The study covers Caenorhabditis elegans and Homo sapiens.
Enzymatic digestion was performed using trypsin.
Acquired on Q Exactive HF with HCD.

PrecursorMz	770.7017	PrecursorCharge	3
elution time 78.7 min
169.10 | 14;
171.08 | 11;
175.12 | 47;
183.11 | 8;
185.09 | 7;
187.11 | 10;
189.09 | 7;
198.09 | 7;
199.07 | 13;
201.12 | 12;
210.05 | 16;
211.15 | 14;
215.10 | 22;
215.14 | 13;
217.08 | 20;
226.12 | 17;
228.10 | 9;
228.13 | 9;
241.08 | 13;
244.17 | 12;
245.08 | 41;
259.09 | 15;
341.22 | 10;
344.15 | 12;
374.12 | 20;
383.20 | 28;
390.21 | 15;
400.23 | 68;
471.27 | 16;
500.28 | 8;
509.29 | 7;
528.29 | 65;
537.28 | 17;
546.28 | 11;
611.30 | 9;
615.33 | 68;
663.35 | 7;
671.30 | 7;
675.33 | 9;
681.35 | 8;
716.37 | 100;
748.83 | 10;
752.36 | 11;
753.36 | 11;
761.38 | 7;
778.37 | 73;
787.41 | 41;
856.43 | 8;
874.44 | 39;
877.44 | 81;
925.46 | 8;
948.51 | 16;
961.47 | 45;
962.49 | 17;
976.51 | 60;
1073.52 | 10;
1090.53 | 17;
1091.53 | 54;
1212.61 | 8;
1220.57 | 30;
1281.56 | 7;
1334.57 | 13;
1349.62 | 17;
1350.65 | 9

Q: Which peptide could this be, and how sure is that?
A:
* ERITYDVVDEESSATSGAPQR (0.99)

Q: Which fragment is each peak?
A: 716.37 = y7, 877.44 = b7, 778.37 = b6, 400.23 = y3, 615.33 = y6, 528.29 = y5, 976.51 = b8, 1091.53 = b9, 175.12 = y1, 961.47 = y10, 787.41 = y8, 245.08 = DE internal, 874.44 = y9, 1220.57 = b10, 383.20 = y3-NH3, 215.10 = DV internal, 217.08 = ES internal, 374.12 = DEE internal, 226.12 = PQ internal, 1090.53 = y11, 537.28 = b9-H2O++, 1349.62 = b11, 471.27 = y4, 948.51 = a8, 259.09 = EE internal, 169.10 = AP internal, 241.08 = EE-H2O internal, 199.07 = ES-H2O internal, 215.14 = IT internal, 1334.57 = y13, 546.28 = b9++, 171.08 = TS-H2O internal, 187.11 = DV-CO internal, 1073.52 = b9-H2O, 856.43 = y9-H2O, 500.28 = b4, 663.35 = b5, 189.09 = TS internal

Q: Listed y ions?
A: y1, y3, y4, y5, y6, y7, y8, y9, y10, y11 and y13.

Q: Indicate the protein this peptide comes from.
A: RNA-binding protein rnp-4 (rnp-4, Q21832, Caenorhabditis elegans), residues 30 to 50.

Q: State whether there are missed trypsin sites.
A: 1 altogether: after R2.

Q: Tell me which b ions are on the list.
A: b4, b5, b6, b7, b8, b9, b10 and b11.